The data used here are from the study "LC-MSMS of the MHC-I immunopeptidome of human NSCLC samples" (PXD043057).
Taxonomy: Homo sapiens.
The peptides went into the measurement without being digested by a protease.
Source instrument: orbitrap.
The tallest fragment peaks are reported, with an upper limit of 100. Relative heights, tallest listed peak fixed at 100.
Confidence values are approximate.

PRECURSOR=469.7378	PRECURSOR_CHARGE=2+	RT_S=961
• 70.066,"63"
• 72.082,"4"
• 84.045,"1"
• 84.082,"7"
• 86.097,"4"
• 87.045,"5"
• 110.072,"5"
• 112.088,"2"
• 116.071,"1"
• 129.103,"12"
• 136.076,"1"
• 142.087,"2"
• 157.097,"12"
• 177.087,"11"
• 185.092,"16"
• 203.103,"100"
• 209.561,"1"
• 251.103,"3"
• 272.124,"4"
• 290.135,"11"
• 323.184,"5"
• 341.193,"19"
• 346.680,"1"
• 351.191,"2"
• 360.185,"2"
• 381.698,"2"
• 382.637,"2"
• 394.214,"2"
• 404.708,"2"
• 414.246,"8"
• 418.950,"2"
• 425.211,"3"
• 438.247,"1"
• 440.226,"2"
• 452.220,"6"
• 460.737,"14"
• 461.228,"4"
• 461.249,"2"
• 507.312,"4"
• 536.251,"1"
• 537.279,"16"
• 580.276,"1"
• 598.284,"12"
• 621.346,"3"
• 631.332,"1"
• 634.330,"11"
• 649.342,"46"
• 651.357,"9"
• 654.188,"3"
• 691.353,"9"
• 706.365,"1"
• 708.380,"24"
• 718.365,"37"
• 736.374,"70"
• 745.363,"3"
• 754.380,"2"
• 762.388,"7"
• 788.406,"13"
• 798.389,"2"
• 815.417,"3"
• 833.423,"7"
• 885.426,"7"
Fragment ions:
* 203.10 = y2 +PS
* 290.14 = y3 +S
* 598.28 = y6 +PPN
* 754.38 = y7 +R
* 185.09 = b2 +SP
* 341.19 = b3 +R
* 438.25 = b4 +P
* 649.34 = b6 +PN
* 736.37 = b7 +S
* 833.42 = b8 +P
* 272.12 = y3-H2O
* 580.28 = y6-H2O
* 323.18 = b3-H2O
* 631.33 = b6-H2O
* 718.37 = b7-H2O
* 815.42 = b8-H2O
* 157.10 = a2
* 621.35 = a6
* 708.38 = a7
* 460.74 = precursor-H2O^2+
* 461.23 = precursor-NH3^2+
* 70.07 = imm(P)
* 112.09 = imm(R-NH3)
Match: SPRPPNSPS [near certain, 99%]
Modified residues: none | Molecular formula: C39H63N13O14 | Mass error: -0.7 ppm | Matched intensity: 72% | Species: Homo sapiens | Measured neutral mass: 937.461 Da